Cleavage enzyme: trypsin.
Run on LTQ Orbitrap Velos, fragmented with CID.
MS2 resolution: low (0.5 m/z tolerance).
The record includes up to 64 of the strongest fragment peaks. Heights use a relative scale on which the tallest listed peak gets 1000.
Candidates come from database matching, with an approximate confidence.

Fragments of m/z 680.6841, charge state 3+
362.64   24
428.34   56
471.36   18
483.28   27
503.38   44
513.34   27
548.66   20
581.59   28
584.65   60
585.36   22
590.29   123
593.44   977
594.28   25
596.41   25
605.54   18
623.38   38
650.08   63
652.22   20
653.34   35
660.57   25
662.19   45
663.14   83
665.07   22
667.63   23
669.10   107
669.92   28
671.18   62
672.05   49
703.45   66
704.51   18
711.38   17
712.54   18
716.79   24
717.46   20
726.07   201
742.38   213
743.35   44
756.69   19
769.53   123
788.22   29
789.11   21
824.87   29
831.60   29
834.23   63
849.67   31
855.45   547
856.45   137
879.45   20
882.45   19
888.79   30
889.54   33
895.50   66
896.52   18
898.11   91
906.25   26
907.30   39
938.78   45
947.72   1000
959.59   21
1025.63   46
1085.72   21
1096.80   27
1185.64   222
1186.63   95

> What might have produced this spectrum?
* HLGDFTAIPEQQISEQVK 99%

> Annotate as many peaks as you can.
503.38,y4
590.29,y5
593.44,y10^2+
650.08,y11^2+
653.34,b6-H2O
669.10,b12^2+
703.45,y6
704.51,y6 13C
726.07,b13^2+
742.38,b7
743.35,b7 13C
769.53,b14^2+
831.60,y7
855.45,b8
856.45,b8 13C
895.50,y16^2+
898.11,b16^2+
947.72,b17^2+
959.59,y8
1185.64,y10
1186.63,y10 13C

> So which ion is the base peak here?
The signal at m/z 947.72 corresponds to b17^2+, namely the first 17 residues (HLGDFTAIPEQQISEQV), charge 2+.